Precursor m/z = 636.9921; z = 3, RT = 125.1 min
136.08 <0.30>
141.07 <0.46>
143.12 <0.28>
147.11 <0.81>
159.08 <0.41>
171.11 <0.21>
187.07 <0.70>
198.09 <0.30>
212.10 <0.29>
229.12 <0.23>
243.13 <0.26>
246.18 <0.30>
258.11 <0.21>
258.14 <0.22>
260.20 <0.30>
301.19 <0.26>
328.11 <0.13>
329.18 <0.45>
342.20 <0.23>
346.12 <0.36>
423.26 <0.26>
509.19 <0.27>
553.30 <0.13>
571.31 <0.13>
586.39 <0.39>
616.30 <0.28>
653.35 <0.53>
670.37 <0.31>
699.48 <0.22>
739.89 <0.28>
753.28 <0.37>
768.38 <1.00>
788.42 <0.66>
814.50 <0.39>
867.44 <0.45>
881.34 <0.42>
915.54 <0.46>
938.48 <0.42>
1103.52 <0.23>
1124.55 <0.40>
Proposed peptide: ADFPNADQLTDLLQVVK + a sodium ion in place of a proton (+21.982 Da) (site open) 0.90
Taxon: Streptococcus mutans
Observed mass: 1907.954 Da
Peak identities: 147.11 [y1] | 159.08 [a2] | 187.07 [b2] | 246.18 [y2] | 342.20 [internal DLL] | 586.39 [y5] | 699.48 [y6] | 739.89 [y13^2] | 753.28 [b7] | 788.42 [y14^2] | 814.50 [y7] | 881.34 [b8] | 915.54 [y8]

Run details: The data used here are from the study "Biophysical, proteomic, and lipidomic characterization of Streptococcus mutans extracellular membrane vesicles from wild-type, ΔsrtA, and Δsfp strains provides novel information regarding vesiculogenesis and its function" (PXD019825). In terms of species, the sample is from Streptococcus mutans serotype C. Sample conditions: material: cytoplasmic membrane; medium: Terleckyj defined medium; genotype: srtA deletion. Protease for the digest: trypsin. Data acquired on Q Exactive HF.